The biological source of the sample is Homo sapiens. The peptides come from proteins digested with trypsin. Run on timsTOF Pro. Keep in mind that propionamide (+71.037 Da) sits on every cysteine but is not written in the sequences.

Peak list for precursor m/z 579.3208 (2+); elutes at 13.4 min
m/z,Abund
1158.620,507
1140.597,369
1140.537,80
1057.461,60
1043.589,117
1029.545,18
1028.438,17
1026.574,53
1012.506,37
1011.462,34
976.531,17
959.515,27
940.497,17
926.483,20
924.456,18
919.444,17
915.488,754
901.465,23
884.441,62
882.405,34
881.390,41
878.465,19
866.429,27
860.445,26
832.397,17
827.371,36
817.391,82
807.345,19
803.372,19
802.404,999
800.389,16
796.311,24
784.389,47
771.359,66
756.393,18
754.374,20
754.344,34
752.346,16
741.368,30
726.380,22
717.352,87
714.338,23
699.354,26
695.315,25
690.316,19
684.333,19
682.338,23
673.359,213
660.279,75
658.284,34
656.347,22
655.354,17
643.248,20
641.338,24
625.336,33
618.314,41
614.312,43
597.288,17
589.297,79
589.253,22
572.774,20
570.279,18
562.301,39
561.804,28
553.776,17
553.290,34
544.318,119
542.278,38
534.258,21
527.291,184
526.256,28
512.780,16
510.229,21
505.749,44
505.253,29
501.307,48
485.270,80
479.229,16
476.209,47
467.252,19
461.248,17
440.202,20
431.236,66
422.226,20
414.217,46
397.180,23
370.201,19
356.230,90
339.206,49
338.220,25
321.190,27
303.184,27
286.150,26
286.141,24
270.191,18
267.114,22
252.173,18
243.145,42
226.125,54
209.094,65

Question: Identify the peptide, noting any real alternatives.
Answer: {"NKIEELQQR": "confident, 99%"}

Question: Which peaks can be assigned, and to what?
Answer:
243.145 → b(2)
286.150 → y(2)-NH3
338.220 → b(3)-H2O
339.206 → b(3)-NH3
356.230 → b(3)
431.236 → y(3)
485.270 → b(4)
527.291 → y(4)-NH3
544.318 → y(4)
597.288 → b(5)-NH3
614.312 → b(5)
655.354 → y(5)-H2O
673.359 → y(5)
784.389 → y(6)-H2O
802.404 → y(6)
915.488 → y(7)
1043.589 → y(8)

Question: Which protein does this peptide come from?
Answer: GRIP1-associated protein 1 (GRIPAP1, Q4V328), residues 258 to 266.

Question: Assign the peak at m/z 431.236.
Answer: m/z 431.236 is due to y(3), that is, the last 3 residues (QQR), charge 1+.

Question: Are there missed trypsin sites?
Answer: The count is 1, after K2.